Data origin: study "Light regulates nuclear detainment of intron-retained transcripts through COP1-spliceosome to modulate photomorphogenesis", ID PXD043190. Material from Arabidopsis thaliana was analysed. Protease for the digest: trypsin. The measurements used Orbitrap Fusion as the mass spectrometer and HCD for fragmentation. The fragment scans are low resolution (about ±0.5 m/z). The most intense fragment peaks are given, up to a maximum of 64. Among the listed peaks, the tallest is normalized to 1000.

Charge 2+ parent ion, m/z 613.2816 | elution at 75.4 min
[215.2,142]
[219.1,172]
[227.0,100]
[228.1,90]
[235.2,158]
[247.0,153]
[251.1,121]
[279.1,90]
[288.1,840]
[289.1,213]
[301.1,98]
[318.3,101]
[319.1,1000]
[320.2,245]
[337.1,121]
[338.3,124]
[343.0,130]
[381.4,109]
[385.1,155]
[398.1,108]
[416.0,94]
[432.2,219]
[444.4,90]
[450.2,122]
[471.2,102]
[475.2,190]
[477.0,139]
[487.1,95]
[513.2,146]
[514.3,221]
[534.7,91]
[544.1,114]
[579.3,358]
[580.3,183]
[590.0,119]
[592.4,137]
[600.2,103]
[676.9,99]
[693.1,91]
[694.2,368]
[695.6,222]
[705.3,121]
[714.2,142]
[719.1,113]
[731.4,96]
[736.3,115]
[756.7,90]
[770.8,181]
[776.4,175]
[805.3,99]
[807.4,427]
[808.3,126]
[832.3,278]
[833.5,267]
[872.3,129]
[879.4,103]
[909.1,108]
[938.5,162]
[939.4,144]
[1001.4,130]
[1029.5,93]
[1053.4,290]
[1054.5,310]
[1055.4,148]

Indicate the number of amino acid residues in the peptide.
Its length is 10 residues.

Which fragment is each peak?
y2	319.1
y3	432.2
y4	579.3
y5	694.2
y6	807.4
y7	938.5
y8	1053.4
b3	288.1
y2-H2O	301.1
y4 iso1	580.3
y6 iso1	808.3

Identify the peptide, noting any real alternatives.
* TADMLDFLHY	99%

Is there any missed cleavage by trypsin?
None present.